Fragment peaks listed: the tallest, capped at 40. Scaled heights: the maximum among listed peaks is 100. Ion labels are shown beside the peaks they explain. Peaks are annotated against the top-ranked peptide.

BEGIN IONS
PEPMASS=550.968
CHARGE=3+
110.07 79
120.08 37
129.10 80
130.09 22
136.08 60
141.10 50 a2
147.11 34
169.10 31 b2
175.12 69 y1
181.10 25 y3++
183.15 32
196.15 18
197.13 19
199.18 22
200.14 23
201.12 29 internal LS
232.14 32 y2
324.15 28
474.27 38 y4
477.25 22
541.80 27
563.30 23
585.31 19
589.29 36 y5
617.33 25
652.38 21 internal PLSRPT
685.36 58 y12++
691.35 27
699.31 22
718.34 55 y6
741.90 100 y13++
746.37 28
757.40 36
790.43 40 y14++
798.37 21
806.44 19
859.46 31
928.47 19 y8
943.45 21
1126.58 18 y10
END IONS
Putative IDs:
1) APLSRPTPLEDLEGR, secure, 99%
Mods: none; Chemical formula: C71H119N21O24; Monoisotopic mass: 1649.8737 Da; Cleavages seen: 11 of 14; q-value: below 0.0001; Taxon: Homo sapiens; Precursor neutral mass: 1649.882 Da; Stretches of unproven order: S4-R5, P6-T7, P8-L9

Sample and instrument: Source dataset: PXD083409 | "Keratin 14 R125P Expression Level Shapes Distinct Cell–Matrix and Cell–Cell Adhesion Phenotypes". The material is from Homo sapiens. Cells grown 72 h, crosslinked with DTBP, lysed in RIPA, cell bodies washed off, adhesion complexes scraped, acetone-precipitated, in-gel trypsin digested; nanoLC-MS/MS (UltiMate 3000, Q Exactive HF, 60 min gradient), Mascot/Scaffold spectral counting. Conditions of this sample: material: integrin adhesion complexes from keratinocytes; time: 72 h culture; extract: DTBP-crosslinked integrin adhesion complex isolation, in-gel trypsin digestion. Proteolysis was carried out with trypsin. Acquired on Q Exactive HF.